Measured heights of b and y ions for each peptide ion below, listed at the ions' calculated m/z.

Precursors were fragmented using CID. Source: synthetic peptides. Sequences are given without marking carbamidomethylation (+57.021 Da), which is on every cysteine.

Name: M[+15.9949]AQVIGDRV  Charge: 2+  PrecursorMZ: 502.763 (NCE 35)
(219.08, 110) (b2)
(274.19, 50) (y2)
(329.70, 20) (y6²⁺)
(347.14, 260) (b3)
(389.21, 60) (y3)
(393.73, 30) (y7²⁺)
(429.25, 40) (y8²⁺)
(444.22, 310) (b8²⁺)
(446.21, 1000) (b4)
(559.29, 850) (b5)
(616.31, 30) (b6)
(658.39, 340) (y6)
(731.34, 20) (b7)
(786.45, 200) (y7)
(857.48, 20) (y8)
(887.44, 10) (b8)

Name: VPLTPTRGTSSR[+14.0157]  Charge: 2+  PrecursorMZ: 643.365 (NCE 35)
(189.13, 200) (y1)
(197.13, 90) (b2)
(276.17, 90) (y2)
(310.21, 110) (b3)
(339.19, 70) (y6²⁺)
(363.20, 50) (y3)
(383.23, 160) (b7²⁺)
(411.26, 280) (b4)
(411.75, 50) (b8²⁺)
(438.24, 250) (y8²⁺)
(462.27, 90) (b9²⁺)
(464.25, 140) (y4)
(488.76, 330) (y9²⁺)
(505.79, 140) (b10²⁺)
(508.31, 100) (b5)
(521.27, 590) (y5)
(545.30, 160) (y10²⁺)
(549.30, 50) (b11²⁺)
(593.83, 1000) (y11²⁺)
(609.36, 90) (b6)
(677.37, 50) (y6)
(765.46, 200) (b7)
(778.42, 70) (y7)
(822.48, 90) (b8)
(875.47, 270) (y8)
(923.53, 60) (b9)
(976.52, 70) (y9)
(1010.56, 100) (b10)
(1089.60, 70) (y10)
(1097.59, 410) (b11)
(1186.65, 10) (y11)

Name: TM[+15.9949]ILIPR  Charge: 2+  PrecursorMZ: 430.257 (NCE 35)
(175.12, 20) (y1)
(249.09, 420) (b2)
(249.67, 40) (y4²⁺)
(272.17, 400) (y2)
(306.22, 20) (y5²⁺)
(362.17, 280) (b3)
(379.73, 80) (y6²⁺)
(385.26, 270) (y3)
(475.26, 180) (b4)
(498.34, 510) (y4)
(588.34, 170) (b5)
(611.42, 1000) (y5)

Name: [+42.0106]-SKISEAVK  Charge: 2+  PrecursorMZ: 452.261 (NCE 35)
(147.11, 80) (y1)
(246.18, 40) (y2)
(258.14, 110) (b2)
(294.16, 30) (b5²⁺)
(317.22, 150) (y3)
(323.69, 20) (y6²⁺)
(371.23, 170) (b3)
(379.21, 150) (b7²⁺)
(387.74, 570) (y7²⁺)
(446.26, 50) (y4)
(458.26, 10) (b4)
(533.29, 890) (y5)
(587.30, 60) (b5)
(646.38, 1000) (y6)
(658.34, 50) (b6)
(757.41, 110) (b7)
(774.47, 40) (y7)

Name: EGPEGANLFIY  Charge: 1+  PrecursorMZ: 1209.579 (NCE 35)
(470.19, 10) (b5)
(541.23, 40) (b6)
(655.27, 30) (b7)
(669.36, 20) (y5)
(740.40, 20) (y6)
(768.35, 120) (b8)
(797.42, 20) (y7)
(915.42, 290) (b9)
(1023.51, 160) (y9)
(1028.50, 1000) (b10)

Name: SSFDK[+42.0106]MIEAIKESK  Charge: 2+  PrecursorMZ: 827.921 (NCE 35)
(234.14, 50) (y2)
(322.14, 20) (b3)
(363.19, 170) (y3)
(437.17, 90) (b4)
(459.27, 30) (y8²⁺)
(491.28, 580) (y4)
(524.79, 30) (y9²⁺)
(526.24, 40) (b9²⁺)
(582.78, 30) (b10²⁺)
(604.37, 290) (y5)
(607.27, 170) (b5)
(609.84, 420) (y10²⁺)
(646.83, 130) (b11²⁺)
(667.36, 280) (y11²⁺)
(675.40, 600) (y6)
(711.35, 90) (b12²⁺)
(738.31, 270) (b6)
(740.89, 530) (y12²⁺)
(754.87, 80) (b13²⁺)
(784.41, 340) (y13²⁺)
(804.45, 1000) (y7)
(851.40, 130) (b7)
(917.53, 930) (y8)
(980.44, 200) (b8)
(1048.57, 810) (y9)
(1051.48, 300) (b9)
(1164.56, 280) (b10)
(1218.68, 290) (y10)
(1292.66, 40) (b11)
(1333.70, 120) (y11)
(1421.70, 500) (b12)
(1480.77, 20) (y12)
(1508.73, 170) (b13)

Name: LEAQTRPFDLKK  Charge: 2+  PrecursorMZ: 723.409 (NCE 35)
(243.13, 50) (b2)
(275.21, 40) (y2)
(314.17, 20) (b3)
(388.29, 250) (y3)
(442.23, 10) (b4)
(472.25, 10) (b8²⁺)
(502.80, 20) (y8²⁺)
(503.32, 30) (y4)
(529.77, 30) (b9²⁺)
(543.28, 10) (b5)
(566.83, 30) (y9²⁺)
(586.31, 30) (b10²⁺)
(602.35, 510) (y10²⁺)
(650.39, 130) (y5)
(666.87, 50) (y11²⁺)
(699.38, 190) (b6)
(747.44, 80) (y6)
(903.54, 30) (y7)
(943.50, 50) (b8)
(1004.59, 40) (y8)
(1058.53, 1000) (b9)
(1132.65, 20) (y9)
(1171.61, 360) (b10)
(1203.68, 30) (y10)
(1299.71, 250) (b11)

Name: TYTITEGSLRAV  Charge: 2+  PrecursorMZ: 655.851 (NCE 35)
(189.12, 30) (y2)
(265.12, 60) (b2)
(345.22, 110) (y3)
(366.17, 30) (b3)
(458.31, 60) (y4)
(479.25, 40) (b4)
(523.80, 40) (y10²⁺)
(545.34, 80) (y5)
(561.79, 1000) (b10²⁺)
(580.30, 80) (b5)
(597.31, 850) (b11²⁺)
(602.36, 250) (y6)
(605.33, 40) (y11²⁺)
(709.34, 60) (b6)
(731.40, 140) (y7)
(766.36, 30) (b7)
(832.45, 260) (y8)
(853.39, 40) (b8)
(945.54, 80) (y9)
(966.48, 30) (b9)
(1046.58, 170) (y10)
(1122.58, 330) (b10)
(1193.62, 30) (b11)

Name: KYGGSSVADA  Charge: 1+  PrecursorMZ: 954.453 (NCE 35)
(406.21, 20) (b4)
(493.24, 30) (b5)
(580.27, 50) (b6)
(606.27, 10) (y7)
(663.29, 70) (y8)
(679.34, 300) (b7)
(750.38, 260) (b8)
(826.36, 140) (y9)
(865.41, 1000) (b9)

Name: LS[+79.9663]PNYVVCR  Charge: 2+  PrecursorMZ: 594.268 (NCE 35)
(175.12, 50) (y1)
(281.09, 430) (b2)
(335.15, 320) (y2)
(434.22, 750) (y3)
(454.23, 850) (y7²⁺)
(492.19, 180) (b4)
(533.29, 770) (y4)
(537.73, 380) (y8²⁺)
(655.25, 200) (b5)
(696.35, 250) (y5)
(754.32, 80) (b6)
(810.39, 180) (y6)
(853.39, 50) (b7)
(907.45, 1000) (y7)
(1013.42, 30) (b8)
(1074.44, 30) (y8)